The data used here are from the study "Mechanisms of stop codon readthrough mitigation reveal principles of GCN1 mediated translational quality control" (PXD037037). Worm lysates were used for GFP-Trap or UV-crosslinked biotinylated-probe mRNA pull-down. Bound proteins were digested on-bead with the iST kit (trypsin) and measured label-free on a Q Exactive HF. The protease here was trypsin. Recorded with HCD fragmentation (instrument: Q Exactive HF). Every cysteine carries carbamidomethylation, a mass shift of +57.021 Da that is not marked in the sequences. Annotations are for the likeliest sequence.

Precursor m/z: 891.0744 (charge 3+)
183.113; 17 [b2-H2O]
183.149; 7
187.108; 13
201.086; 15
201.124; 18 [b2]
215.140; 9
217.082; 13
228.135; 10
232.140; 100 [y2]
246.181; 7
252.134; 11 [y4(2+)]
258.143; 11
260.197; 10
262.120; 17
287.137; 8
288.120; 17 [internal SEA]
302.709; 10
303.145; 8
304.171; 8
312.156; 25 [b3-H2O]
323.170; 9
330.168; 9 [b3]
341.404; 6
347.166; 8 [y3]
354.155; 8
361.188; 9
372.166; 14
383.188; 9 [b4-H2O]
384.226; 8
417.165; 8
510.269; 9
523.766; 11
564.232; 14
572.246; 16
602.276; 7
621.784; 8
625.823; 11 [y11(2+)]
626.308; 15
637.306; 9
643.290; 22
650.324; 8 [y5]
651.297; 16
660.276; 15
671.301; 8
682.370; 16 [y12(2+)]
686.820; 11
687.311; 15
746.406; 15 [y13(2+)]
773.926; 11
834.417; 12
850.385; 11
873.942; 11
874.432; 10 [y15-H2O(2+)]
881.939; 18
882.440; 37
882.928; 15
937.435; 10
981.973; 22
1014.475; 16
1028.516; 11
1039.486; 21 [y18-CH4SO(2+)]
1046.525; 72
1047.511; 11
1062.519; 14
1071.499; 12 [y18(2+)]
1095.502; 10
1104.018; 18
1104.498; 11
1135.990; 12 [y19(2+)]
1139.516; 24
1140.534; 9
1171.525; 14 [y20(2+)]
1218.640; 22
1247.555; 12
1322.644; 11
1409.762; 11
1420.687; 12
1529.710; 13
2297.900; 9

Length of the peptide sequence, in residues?
The peptide is 23 residues long.

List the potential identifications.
{"LSEAEDNM[+15.9949]NCQLAETVVTFRDGR": "near certain, 99%"}

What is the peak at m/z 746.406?
Peak at m/z 746.406, assigned y13(2+): the last 13 residues (QLAETVVTFRDGR), charge 2+.

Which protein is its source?
Small nuclear ribonucleoprotein Sm D3 (snr-1, Q17348, Caenorhabditis elegans), residues 33 to 55.

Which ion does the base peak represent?
The ion y2 gives the peak at m/z 232.140; it corresponds to the last 2 residues (GR), charge 1+.

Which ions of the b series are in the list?
b2 and b3.